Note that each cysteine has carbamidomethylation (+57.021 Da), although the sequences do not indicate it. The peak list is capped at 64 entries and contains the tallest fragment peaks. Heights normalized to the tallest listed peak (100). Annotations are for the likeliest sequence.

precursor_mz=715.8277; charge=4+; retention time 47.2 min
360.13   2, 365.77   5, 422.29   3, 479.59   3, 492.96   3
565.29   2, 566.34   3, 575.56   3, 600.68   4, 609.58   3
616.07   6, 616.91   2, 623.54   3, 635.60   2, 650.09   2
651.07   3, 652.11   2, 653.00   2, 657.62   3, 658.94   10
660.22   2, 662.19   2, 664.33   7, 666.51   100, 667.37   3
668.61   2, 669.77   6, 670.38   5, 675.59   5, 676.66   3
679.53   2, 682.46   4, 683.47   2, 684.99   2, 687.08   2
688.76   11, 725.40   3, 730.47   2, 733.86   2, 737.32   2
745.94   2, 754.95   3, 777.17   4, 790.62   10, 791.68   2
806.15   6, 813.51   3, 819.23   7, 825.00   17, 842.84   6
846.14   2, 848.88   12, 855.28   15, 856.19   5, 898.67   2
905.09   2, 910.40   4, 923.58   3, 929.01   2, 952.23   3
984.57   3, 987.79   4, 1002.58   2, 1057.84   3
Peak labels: 1002.58 y(9) | 825.00 y(23)^3 | 848.88 y(24)^3 +A | 790.62 y(7) or b(16)-17^2
Best hit: MGQAGSTIS(-18.01)NSHAQPFDFPDDSQNAKK
Est. probability: 35%
Lower-ranked matches: MGQAGSTISNS(-18.01)HAQPFDFPDDSQNAKK (30%); MGQAGST(-18.01)ISNSHAQPFDFPDDSQNAKK (10%); MGQAGS(-18.01)TISNSHAQPFDFPDDSQNAKK (5%); none of these (20%)
Source protein: Gap junction alpha-1 protein (Gja1, P23242)

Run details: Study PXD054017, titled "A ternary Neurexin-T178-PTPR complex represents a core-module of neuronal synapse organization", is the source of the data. Organisms in this study: Mus musculus and Rattus norvegicus. The sample: material: brain membrane fraction; treatment: affinity purification with anti-TAFA1; method: Orbitrap Elite, CID top10. Proteins were digested with trypsin. Fragmentation by CID. Fragment m/z values are accurate only to about 0.5.